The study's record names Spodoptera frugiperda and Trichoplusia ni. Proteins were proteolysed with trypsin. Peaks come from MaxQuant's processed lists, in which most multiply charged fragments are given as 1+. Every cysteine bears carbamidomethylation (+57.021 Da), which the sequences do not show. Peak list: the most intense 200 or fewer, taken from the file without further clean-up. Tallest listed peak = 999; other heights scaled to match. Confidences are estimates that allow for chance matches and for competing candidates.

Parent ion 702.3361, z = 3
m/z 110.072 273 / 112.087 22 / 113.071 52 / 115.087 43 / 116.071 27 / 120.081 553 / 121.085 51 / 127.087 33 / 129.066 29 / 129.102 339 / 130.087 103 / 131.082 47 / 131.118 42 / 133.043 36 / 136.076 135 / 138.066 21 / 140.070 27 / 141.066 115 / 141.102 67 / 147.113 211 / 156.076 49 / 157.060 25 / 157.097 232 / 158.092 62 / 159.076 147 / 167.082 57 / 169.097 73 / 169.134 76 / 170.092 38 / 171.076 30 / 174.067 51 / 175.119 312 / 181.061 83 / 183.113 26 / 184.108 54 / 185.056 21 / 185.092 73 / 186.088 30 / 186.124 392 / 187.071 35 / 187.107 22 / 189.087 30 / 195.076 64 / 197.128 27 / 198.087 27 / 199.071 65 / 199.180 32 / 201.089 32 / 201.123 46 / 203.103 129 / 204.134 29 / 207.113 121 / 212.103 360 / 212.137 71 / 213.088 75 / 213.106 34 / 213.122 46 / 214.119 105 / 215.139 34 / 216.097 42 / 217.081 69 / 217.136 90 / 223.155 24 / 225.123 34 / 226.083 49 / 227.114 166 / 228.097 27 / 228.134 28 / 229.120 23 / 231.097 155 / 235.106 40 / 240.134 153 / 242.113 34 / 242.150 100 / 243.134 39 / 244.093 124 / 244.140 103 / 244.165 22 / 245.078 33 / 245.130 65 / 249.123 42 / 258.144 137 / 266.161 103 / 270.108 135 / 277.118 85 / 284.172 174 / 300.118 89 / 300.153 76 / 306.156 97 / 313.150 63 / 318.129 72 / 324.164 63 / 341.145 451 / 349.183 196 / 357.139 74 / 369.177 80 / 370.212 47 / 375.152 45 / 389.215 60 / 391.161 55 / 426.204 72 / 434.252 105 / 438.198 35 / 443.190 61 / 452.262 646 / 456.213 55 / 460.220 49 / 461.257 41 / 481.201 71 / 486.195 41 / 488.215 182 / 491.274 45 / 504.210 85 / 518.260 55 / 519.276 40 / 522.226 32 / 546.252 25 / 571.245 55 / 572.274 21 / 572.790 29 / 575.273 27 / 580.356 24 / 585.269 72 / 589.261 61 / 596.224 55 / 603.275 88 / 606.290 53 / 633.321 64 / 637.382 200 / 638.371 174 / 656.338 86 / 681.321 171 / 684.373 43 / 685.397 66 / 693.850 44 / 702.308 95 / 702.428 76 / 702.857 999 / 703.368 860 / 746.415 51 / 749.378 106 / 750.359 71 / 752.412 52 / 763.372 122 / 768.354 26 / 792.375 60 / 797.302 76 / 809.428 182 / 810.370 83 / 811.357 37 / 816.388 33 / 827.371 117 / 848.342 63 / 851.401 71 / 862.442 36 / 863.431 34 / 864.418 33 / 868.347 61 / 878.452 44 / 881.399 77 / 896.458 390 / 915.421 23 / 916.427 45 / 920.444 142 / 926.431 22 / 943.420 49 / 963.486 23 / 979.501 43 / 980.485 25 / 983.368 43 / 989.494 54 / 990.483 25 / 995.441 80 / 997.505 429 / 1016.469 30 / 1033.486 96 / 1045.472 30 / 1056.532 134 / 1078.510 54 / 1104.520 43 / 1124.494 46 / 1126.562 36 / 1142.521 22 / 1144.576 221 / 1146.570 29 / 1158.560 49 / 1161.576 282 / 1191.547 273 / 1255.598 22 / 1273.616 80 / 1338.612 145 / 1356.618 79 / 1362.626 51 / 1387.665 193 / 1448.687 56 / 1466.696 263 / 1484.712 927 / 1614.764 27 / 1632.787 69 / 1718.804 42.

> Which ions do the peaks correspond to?
* 147.113 = y_1
* 284.172 = y_2
* 452.262 = y_4
* 580.356 = y_5
* 637.382 = y_6
* 752.412 = y_7
* 809.428 = y_8
* 896.458 = y_9
* 997.505 = y_10
* 1144.576 = y_11
* 572.790 = y_11^2+
* 1273.616 = y_12
* 1387.665 = y_13
* 1484.712 = y_14
* 816.388 = y_15^2+
* 1718.804 = y_16
* 157.097 = b_2
* 258.144 = b_3
* 827.371 = b_16^2+
* 130.087 = y_1-NH3
* 266.161 = y_2-H2O
* 434.252 = y_4-H2O
* 878.452 = y_9-H2O
* 979.501 = y_10-H2O
* 980.485 = y_10-NH3
* 1126.562 = y_11-H2O
* 1255.598 = y_12-H2O
* 1466.696 = y_14-H2O
* 1614.764 = y_15-NH3
* 851.401 = y_16-NH3^2+
* 915.421 = y_17-H2O^2+
* 240.134 = b_3-H2O
* 369.177 = b_4-H2O
* 456.213 = b_5-H2O
* 603.275 = b_6-H2O
* 943.420 = b_9-H2O
* 129.102 = a_2
* 131.082 = internal-GT-CO
* 141.066 = internal-GT-H2O
* 141.102 = internal-PA-CO
* 159.076 = internal-GT
* 169.097 = internal-PA
* 171.076 = internal-TS-H2O
* 184.108 = internal-PN-CO
* 186.124 = internal-GK
* 189.087 = internal-TS
* 199.071 = internal-ES-H2O
* 203.103 = internal-TE-CO
* 207.113 = internal-SF-CO
* 212.103 = internal-PN
* 213.088 = internal-TE-H2O
* 216.097 = internal-NE-CO
* 217.081 = internal-ES
* 217.136 = internal-FP-CO
* 226.083 = internal-NE-H2O
* 231.097 = internal-TE
* 235.106 = internal-SF
* 244.093 = internal-NE
* 245.130 = internal-FP
* 249.123 = internal-FT
* 277.118 = internal-EF
* 300.118 = internal-TES-H2O
* 306.156 = internal-PAH
* 318.129 = internal-TES
* 341.145 = internal-PNE
* 375.152 = internal-GTES
* 391.161 = internal-NEF
* 488.215 = internal-FPNE
* 589.261 = internal-PNEFT
* 110.072 = H immonium
* 120.081 = F immonium
* 121.085 = F immonium isotope
* 213.106 = internal-PN isotope

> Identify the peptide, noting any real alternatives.
1. VGTESFPNEFTSGDGKPAHK, almost certain, 99%

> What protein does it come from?
Beta-ureidopropionase (SFRICE_005016, A0A2H1VLR3, Spodoptera frugiperda), residues 292 to 311 (shared; other genes: 1).

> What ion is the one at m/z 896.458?
The peak at m/z 896.458 is the ion y_9, which here means the last 9 residues (SGDGKPAHK), charge 1+.